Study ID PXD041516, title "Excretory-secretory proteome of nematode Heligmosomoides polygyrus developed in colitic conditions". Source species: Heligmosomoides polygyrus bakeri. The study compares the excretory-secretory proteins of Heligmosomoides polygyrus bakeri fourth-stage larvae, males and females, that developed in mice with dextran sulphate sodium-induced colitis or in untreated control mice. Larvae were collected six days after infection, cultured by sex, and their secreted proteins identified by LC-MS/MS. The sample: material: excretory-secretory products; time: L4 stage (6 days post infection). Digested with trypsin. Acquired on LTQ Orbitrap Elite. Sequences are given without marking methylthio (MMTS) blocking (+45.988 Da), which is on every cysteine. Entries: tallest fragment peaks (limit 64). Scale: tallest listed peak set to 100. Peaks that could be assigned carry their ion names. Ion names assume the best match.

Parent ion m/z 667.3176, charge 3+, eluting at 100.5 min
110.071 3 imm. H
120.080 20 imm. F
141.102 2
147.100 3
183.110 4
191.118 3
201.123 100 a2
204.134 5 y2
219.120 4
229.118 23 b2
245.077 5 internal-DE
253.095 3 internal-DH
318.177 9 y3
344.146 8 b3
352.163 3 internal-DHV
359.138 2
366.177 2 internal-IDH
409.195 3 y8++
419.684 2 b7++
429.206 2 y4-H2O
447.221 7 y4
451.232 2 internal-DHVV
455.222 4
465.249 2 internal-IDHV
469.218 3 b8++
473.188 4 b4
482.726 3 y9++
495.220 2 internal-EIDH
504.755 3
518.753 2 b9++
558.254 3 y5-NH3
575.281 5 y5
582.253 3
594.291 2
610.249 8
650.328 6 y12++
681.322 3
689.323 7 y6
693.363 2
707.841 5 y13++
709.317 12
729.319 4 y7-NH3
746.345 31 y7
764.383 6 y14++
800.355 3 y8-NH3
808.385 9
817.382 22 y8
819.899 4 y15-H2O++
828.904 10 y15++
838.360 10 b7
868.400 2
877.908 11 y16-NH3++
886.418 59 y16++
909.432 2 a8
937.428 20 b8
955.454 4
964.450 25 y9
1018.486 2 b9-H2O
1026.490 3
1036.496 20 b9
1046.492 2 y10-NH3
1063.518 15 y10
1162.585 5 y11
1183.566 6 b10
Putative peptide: DLDEIDHVVFAGNQENGK
Probability correct: 0.99
Formula: C85H130N24O32
Theoretical neutral mass: 1998.9283 Da
Error: +1.3 ppm
Protein: Oncosphere protein (HPBE_LOCUS290, A0A183F2E3)
Residues: 69-86
Species: Heligmosomoides polygyrus
Neutral mass: 1998.931 Da